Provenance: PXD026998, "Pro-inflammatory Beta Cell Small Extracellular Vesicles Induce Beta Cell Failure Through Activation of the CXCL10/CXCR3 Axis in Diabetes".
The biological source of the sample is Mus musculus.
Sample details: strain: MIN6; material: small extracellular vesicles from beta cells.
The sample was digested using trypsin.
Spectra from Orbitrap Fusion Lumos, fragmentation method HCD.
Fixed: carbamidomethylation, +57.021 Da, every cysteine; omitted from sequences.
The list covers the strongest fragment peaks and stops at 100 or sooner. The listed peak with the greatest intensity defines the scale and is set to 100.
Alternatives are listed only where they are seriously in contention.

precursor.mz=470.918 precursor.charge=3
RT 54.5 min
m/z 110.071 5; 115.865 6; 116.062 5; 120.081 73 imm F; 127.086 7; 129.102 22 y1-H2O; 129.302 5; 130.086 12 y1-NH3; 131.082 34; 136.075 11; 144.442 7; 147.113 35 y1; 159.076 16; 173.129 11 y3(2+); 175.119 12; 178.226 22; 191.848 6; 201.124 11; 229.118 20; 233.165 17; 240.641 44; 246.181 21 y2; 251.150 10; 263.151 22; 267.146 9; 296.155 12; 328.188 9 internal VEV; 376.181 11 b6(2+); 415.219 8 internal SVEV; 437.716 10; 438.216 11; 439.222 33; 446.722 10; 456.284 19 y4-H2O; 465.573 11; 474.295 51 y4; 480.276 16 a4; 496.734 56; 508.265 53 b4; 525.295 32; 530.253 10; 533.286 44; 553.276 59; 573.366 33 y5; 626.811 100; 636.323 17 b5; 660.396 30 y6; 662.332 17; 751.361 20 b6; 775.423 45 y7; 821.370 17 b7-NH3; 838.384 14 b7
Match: FRGFQDSVEVVK
Match confidence: 99%
Mods: none
Chemical formula: C64H99N17O19
Matched intensity: 43%
Precursor neutral mass: 1409.732 Da
Stretches of unproven order: F1-F4